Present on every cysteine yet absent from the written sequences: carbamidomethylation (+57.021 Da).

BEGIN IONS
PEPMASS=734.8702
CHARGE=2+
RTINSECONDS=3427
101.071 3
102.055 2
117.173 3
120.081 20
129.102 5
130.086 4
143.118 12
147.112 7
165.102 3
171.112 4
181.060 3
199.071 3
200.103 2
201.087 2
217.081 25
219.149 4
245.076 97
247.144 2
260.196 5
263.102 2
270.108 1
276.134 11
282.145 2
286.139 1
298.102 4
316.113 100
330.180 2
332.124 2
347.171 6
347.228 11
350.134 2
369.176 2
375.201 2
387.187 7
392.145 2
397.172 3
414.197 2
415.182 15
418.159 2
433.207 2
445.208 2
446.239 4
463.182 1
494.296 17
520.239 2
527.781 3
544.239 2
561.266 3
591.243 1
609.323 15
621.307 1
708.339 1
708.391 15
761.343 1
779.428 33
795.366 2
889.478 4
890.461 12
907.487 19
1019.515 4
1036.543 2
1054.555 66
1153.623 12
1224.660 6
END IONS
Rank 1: DEAVFQAVDFSLK
Estimated confidence: confident
Competing matches: nothing close
Modified residues: none | Molecular formula: C67H101N15O22 | Precursor mass error: +0.9 ppm | Observed mass: 1467.726 Da | Stretches of unproven order: D1-E2
Peak identities:
101.07 imm. Q
102.06 imm. E
120.08 imm. F
129.10 y1-H2O
130.09 y1-NH3
143.12 internal AV-CO
147.11 y1
171.11 internal AV
200.10 internal QA
201.09 internal EA
217.08 a2
219.15 internal VF-CO
245.08 b2
247.14 internal VF
260.20 y2
263.10 internal DF
276.13 internal FQ
286.14 internal AVD
298.10 b3-H2O
316.11 b3
332.12 internal DFS-H2O
347.17 internal FQA
347.23 y3
350.13 internal DFS
375.20 internal VFQ
387.19 a4
397.17 b4-H2O
414.20 internal QAVD
415.18 b4
433.21 internal AVDF
446.24 internal AVFQ
494.30 y4
527.78 y9++
544.24 b5-H2O
609.32 y5
708.39 y6
761.34 b7
779.43 y7
889.48 y8-H2O
890.46 y8-NH3
907.49 y8
1036.54 y9-H2O
1054.56 y9
1153.62 y10
1224.66 y11

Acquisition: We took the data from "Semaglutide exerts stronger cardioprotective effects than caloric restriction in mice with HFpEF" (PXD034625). Sample from Mus musculus. Sample conditions: material: blood plasma. The digesting enzyme was trypsin. MS/MS fragmentation: HCD.